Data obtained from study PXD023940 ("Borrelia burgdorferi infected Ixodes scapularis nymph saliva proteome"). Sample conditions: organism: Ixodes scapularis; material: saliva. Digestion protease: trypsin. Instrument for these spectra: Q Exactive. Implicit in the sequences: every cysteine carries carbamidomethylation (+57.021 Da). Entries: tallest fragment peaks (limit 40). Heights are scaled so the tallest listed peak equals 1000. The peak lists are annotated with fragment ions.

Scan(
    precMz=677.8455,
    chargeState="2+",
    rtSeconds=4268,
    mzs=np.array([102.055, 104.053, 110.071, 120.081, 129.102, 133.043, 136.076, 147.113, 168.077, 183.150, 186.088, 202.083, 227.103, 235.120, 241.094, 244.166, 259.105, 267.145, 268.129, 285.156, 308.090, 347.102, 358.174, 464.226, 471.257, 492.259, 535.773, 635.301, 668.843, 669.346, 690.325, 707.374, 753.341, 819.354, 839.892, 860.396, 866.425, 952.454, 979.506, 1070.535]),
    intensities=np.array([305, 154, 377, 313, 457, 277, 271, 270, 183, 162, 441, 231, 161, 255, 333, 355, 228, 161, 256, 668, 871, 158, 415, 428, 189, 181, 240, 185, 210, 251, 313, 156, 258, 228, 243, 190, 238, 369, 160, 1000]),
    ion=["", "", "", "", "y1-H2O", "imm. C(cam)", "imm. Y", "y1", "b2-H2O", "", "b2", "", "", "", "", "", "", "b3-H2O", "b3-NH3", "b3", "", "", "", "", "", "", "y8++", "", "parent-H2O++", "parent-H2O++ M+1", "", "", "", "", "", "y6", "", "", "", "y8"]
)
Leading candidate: QGVPLNYYCIK
Certainty: fairly high
Formula: C62H95N15O17S
Precursor error: +1.0 ppm
Share of listed intensity explained: 40%
Backbone bonds with an ion: 4 of 10
Protein: Hemelipoglycoprotein, putative (IscW_ISCW012424, B7QGE3)
Residues: 1017-1027
Neutral mass: 1353.676 Da